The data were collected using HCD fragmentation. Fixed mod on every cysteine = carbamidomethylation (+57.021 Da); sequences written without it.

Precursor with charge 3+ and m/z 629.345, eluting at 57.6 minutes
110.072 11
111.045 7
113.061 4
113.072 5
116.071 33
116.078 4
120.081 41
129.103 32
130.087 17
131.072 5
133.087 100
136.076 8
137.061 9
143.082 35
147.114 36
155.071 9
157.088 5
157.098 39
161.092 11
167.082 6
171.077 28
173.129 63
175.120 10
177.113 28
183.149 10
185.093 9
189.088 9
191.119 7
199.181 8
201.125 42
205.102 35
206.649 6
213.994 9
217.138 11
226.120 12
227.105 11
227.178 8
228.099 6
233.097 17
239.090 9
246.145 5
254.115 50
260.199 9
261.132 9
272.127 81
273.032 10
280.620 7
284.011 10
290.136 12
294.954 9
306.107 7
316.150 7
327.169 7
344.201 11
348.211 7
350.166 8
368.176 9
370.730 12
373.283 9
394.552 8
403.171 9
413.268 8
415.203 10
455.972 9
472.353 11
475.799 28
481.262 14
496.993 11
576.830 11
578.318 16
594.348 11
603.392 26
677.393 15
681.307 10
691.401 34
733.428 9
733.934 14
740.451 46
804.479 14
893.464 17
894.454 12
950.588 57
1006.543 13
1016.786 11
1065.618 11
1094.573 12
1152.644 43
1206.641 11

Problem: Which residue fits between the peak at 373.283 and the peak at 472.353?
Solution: The residue matching the gap of 99.070 is valine (V), residue mass 99.068.

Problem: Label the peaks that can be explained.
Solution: [(110.072, "Imm-H"), (129.103, "y1-18"), (130.087, "y1-17"), (147.114, "y1"), (161.092, "a2"), (171.077, "b2-18"), (189.088, "b2"), (260.199, "y2"), (272.127, "b3-18"), (290.136, "b3"), (316.150, "ISD internal"), (344.201, "MVL internal"), (368.176, "HMV internal"), (370.730, "y6^2"), (373.283, "y3"), (403.171, "b4-18"), (472.353, "y4"), (475.799, "y8^2"), (481.262, "IHMV internal"), (576.830, "y10^2"), (578.318, "PIHMV internal"), (603.392, "y5"), (691.401, "PIHMVL internal"), (733.428, "y13^2"), (733.934, "y13^2+i"), (740.451, "y6"), (950.588, "y8"), (1065.618, "y9"), (1152.644, "y10")]

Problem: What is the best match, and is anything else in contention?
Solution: STTMLSISDPIHMVLIK
Posterior probability: 99%
Not ruled out: none

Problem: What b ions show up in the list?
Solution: b2 and b3.